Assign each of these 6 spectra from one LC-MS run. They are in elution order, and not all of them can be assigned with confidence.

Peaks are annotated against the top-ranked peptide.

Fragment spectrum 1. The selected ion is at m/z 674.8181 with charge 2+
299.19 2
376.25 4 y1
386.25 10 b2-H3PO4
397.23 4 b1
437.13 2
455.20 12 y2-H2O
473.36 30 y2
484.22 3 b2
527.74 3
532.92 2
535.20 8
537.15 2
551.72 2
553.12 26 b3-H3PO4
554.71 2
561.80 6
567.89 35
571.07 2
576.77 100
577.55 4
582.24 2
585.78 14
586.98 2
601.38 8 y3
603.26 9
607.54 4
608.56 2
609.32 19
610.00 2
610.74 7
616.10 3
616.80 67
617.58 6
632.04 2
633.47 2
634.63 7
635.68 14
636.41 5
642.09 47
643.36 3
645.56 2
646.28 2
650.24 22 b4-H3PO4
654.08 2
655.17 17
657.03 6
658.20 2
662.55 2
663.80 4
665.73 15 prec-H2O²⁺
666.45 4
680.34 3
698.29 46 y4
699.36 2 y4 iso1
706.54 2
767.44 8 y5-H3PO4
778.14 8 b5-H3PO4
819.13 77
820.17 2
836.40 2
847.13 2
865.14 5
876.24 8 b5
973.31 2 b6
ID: (tmt)-S(ph)SS(ph)PQPK(tmt)
Confidence in the match: 85%
Not ruled out: (tmt)-SS(ph)S(ph)PQPK(tmt), 10%
Precursor mass error: -1.9 ppm
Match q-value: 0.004
Neutral mass: 1347.622 Da

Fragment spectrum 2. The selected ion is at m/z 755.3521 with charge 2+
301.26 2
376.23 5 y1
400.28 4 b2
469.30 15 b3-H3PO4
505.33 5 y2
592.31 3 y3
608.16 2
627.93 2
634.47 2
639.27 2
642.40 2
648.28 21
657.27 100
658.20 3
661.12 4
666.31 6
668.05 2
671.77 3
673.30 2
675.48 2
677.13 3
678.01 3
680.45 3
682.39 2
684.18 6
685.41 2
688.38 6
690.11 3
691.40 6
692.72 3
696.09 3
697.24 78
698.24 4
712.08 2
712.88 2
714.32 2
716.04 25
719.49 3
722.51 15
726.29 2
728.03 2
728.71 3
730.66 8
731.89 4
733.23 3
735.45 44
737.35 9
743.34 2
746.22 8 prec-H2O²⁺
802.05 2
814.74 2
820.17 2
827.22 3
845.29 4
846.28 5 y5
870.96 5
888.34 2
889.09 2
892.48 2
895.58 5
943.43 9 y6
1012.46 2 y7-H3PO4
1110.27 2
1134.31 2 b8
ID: (tmt)-AVS(ph)PSS(ph)SEK(tmt)
Confidence in the match: 45%
Not ruled out: (tmt)-AVS(ph)PS(ph)SSEK(tmt), 40%
Neutral mass: 1508.690 Da

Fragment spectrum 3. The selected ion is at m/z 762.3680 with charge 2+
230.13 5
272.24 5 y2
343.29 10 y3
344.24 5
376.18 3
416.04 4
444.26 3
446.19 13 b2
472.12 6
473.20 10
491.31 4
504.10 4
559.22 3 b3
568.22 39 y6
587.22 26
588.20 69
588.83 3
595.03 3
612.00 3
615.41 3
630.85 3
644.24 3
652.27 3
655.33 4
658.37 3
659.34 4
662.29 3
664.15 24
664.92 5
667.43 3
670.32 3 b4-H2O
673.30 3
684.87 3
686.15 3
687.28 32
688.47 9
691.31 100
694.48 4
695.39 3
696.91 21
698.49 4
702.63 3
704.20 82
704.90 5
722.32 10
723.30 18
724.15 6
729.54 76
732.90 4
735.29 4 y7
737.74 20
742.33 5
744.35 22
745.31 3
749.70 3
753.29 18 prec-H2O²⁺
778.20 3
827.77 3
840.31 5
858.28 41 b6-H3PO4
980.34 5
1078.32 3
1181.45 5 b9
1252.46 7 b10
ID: (tmt)-TDLETS(ph)PGAAPR
Confidence in the match: 60%
Not ruled out: (tmt)-TDLET(ph)SPGAAPR, 35%
Neutral mass: 1522.721 Da

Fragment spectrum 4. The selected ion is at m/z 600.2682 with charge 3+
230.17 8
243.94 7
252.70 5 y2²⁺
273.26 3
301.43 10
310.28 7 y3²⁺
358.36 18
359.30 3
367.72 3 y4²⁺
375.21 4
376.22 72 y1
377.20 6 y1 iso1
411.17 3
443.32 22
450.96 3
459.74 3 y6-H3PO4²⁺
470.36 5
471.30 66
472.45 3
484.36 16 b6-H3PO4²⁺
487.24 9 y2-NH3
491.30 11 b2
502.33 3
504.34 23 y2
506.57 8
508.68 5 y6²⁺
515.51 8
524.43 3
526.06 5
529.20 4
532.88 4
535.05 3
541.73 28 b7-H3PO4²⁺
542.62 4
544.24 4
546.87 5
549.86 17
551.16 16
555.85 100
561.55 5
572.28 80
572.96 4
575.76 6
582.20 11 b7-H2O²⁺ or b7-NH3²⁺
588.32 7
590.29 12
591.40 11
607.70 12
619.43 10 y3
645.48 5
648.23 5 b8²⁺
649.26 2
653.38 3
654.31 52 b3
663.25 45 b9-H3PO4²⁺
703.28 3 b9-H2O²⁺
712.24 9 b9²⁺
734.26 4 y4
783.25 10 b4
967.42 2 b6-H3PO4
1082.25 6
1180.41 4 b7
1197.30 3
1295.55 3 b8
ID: (tmt)-NFYES(ph)DDDQK(tmt)
Confidence in the match: 99%
Precursor mass error: -2.0 ppm
Neutral mass: 1797.783 Da

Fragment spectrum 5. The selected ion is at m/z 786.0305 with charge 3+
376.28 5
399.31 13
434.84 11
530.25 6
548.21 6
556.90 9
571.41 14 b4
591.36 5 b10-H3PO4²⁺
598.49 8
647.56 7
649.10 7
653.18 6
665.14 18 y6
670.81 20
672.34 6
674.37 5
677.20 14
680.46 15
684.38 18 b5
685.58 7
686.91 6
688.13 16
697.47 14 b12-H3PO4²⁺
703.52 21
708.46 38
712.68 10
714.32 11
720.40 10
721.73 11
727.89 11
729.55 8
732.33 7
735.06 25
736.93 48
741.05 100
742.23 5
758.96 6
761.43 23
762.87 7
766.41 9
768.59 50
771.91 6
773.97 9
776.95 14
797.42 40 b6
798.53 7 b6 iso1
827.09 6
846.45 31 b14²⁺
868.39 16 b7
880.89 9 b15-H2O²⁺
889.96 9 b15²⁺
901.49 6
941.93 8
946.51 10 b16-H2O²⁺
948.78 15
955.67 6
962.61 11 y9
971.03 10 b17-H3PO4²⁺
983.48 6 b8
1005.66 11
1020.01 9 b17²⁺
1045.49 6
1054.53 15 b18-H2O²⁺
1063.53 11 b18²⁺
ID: (tmt)-NGAVLIADES(ph)DPAESMESLV
Confidence in the match: 90%
Precursor mass error: -2.5 ppm
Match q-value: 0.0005
Neutral mass: 2355.070 Da

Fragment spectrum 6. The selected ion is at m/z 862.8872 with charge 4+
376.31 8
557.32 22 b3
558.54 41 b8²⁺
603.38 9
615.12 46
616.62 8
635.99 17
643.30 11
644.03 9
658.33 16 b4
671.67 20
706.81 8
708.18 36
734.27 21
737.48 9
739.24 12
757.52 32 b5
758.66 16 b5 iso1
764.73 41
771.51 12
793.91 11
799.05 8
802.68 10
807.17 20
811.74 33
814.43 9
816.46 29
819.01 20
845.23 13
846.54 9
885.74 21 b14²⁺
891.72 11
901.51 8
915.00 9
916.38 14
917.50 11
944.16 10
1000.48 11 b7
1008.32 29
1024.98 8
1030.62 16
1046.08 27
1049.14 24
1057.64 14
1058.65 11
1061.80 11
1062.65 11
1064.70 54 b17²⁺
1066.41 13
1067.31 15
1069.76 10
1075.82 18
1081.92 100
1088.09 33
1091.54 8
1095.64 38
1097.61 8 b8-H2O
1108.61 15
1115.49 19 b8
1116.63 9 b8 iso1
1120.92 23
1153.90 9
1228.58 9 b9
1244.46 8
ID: (tmt)-TIITVDQDLGELELNDESSDS(ph)DEEMTAVA
Confidence in the match: 25%
Not ruled out: (tmt)-TIITVDQDLGELELNDESS(ph)DSDEEMTAVA, 25%; (tmt)-TIITVDQDLGELELNDES(ph)SDSDEEMTAVA, 20%; (tmt)-TIITVDQDLGELELNDESSDSDEEMT(ph)AVA, 15%
Neutral mass: 3447.520 Da

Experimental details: In terms of species, the sample is from Homo sapiens. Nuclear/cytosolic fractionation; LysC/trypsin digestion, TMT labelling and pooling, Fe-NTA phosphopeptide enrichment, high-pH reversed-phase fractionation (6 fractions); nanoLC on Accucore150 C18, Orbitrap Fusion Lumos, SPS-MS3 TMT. The sample: strain: HEK293T; material: cells; extract: phosphopeptide enrichment (Fe-NTA); fraction: 2. Proteins were digested with trypsin. The fragmentation method was CID, and the measurements were made on Orbitrap Fusion Lumos. Low-resolution MS/MS; allow 0.5 m/z on fragment masses.